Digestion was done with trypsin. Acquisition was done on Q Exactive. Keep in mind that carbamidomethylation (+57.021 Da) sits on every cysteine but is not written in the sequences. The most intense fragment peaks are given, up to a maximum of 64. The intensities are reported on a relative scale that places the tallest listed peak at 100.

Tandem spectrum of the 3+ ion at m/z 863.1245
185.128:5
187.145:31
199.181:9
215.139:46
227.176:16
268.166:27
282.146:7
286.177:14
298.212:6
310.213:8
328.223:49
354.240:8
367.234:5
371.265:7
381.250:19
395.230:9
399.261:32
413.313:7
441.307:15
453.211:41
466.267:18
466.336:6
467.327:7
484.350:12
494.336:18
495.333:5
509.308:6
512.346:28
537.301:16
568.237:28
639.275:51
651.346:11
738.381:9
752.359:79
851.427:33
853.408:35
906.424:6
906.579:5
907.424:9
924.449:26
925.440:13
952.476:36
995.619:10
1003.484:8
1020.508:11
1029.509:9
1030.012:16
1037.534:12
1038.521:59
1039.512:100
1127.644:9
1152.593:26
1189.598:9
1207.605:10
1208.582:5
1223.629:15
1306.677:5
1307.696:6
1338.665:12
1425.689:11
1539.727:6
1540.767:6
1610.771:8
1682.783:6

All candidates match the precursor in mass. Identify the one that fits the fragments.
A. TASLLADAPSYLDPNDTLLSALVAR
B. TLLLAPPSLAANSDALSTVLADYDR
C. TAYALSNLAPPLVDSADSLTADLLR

B fits best. The counts of b and y ions that match are 0 for A, 18 for B and 0 for C.

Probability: 0.99
Interpreted peaks: 453.211 -> y3, 568.237 -> y4, 639.275 -> y5, 752.359 -> y6, 851.427 -> y7, 952.476 -> y8, 1039.512 -> y9, 1152.593 -> y10, 1223.629 -> y11, 1338.665 -> y12, 1425.689 -> y13, 1539.727 -> y14, 1610.771 -> y15, 1038.521 -> y20 2+, 215.139 -> b2, 328.223 -> b3, 441.307 -> b4, 512.346 -> b5, 1029.509 -> y20-H2O 2+, 1030.012 -> y20-NH3 2+, 310.213 -> b3-H2O, 494.336 -> b5-H2O, 187.145 -> a2, 413.313 -> a4, 484.350 -> a5, 185.128 -> internal LA, 199.181 -> internal LL-CO, 227.176 -> internal LL, 282.146 -> internal PPS, 298.212 -> internal LLA, 395.230 -> internal PPSL, 466.267 -> internal PPSLA, 537.301 -> internal PPSLAA